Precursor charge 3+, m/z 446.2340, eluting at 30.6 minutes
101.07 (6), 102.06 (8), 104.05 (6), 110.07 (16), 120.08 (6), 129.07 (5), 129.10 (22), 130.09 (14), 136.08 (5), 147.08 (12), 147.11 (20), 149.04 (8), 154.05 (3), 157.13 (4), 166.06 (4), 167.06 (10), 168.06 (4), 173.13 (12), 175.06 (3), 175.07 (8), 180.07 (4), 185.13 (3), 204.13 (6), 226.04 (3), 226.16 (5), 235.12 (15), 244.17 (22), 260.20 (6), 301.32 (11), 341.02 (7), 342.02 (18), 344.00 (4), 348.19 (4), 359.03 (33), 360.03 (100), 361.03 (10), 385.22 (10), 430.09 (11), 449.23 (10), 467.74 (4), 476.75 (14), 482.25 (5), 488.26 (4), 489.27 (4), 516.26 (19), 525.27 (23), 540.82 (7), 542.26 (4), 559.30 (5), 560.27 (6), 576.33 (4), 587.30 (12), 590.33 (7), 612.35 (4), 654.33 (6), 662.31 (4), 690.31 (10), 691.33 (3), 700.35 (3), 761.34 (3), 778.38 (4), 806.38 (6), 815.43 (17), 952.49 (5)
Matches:
* SSLPHSQENLPK	confident, 99%
Mods: none
Chemical formula: C57H93N17O20
Error: +1.4 ppm
Matched intensity: 34%
Source protein: Interferon regulatory factor 3 (Irf3, P70671)
Protein's organism: Mus musculus
Peaks accounted for:
525.27 → y9^2+
129.10 → y1-18
244.17 → y2
147.11 → y1
516.26 → y9-18^2+
815.43 → y7
110.07 → H immonium
130.09 → y1-17
476.75 → y8^2+
147.08 → a2
175.07 → b2
102.06 → E immonium
101.07 → Q immonium
226.16 → y2-18
952.49 → y8
467.74 → y8-18^2+
Apparently also in the isolation window: RDLMACAQTGSGK (3+), giving y2 204.13, y4 348.19, b3 385.22, y5 449.23, b5 587.30, b6 690.31, b7 761.34

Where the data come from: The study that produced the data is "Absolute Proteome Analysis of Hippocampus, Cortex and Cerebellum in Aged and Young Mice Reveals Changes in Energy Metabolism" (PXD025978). The sample was taken from Mus musculus. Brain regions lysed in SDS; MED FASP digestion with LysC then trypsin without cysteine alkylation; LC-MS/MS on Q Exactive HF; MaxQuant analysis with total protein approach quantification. Sample details: strain: C57BL/10J; extract: SDS lysate, MED FASP LysC and trypsin digest. The sample was digested using trypsin. The instrument was Q Exactive HF, and the fragmentation method was HCD.